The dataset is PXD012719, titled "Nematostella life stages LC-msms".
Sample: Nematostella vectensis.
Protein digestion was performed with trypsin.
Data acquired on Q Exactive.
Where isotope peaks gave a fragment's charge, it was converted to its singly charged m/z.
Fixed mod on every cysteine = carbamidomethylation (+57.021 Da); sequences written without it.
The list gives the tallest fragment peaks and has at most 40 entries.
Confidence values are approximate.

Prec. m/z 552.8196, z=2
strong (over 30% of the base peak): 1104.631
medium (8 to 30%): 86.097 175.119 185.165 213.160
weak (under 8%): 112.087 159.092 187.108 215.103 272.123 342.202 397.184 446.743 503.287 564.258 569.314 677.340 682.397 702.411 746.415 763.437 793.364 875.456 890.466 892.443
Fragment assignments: 86.097: imm L/I, 112.087: imm R-NH3, 159.092: imm W, 175.119: y1, 185.165: a2, 213.160: b2, 342.202: b3, 446.743: y6^2+, 503.287: y7^2+, 746.415: y5-NH3, 763.437: y5, 875.456: y6-NH3, 1104.631: prec
Proposed sequence: VLEWVFRR
Certainty: 99%
Modifications: none; Precursor error: +0.6 ppm; Share of listed intensity explained: 87%; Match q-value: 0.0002; Protein match: phosphoenolpyruvate carboxykinase (GTP) (NEMVEDRAFT_v1g166166, A7S416); Location: 528-535; Species: Nematostella vectensis; Measured neutral mass: 1103.625 Da; Residues the ladder does not order: W4-R7